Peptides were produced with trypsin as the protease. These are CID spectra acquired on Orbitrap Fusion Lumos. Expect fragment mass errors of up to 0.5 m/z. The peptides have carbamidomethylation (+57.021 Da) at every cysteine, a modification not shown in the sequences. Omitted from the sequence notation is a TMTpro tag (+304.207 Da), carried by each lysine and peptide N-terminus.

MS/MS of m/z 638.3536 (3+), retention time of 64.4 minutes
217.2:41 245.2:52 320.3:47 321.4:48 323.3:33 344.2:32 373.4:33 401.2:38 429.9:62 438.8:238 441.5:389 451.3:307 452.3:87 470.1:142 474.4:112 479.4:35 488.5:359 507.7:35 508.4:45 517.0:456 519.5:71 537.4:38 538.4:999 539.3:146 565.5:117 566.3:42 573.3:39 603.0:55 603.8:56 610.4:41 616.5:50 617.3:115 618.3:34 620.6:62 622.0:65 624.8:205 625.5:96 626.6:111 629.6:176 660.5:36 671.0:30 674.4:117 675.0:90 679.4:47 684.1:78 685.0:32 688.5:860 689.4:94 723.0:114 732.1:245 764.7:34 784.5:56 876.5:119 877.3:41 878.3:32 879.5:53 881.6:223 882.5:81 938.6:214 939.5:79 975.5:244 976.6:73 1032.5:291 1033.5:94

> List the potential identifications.
1) MHSSEVGPFVSK: 0.99

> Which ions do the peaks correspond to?
b5(2+) = 438.8 | y5(2+) = 441.5 | y1 = 451.3 | y1 isotope = 452.3 | y6(2+) = 470.1 | b6(2+) = 488.5 | b7(2+) = 517.0 | y7(2+) = 519.5 | y2 = 538.4 | y2 isotope = 539.3 | b8(2+) = 565.5 | b2 = 573.3 | y10(2+) = 671.0 | b10(2+) = 688.5 | b11-18(2+) = 723.0 | b11(2+) = 732.1 | y4 = 784.5 | b5 = 876.5 | b5 isotope = 877.3 | y5 = 881.6 | y5 isotope = 882.5 | y6 = 938.6 | y6 isotope = 939.5 | b6 = 975.5 | b6 isotope = 976.6 | b7 = 1032.5 | b7 isotope = 1033.5

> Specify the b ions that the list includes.
b2, b5, b6, b7, b8, b10 and b11.

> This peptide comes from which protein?
Methylglutaconyl-CoA hydratase, mitochondrial (Auh, F1LU71), residues 125 to 136.

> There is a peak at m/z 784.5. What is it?
m/z 784.5, ion y4, the last 4 residues (FVSK), charge 1+.

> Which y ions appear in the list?
y1, y2, y4, y5, y6, y7 and y10.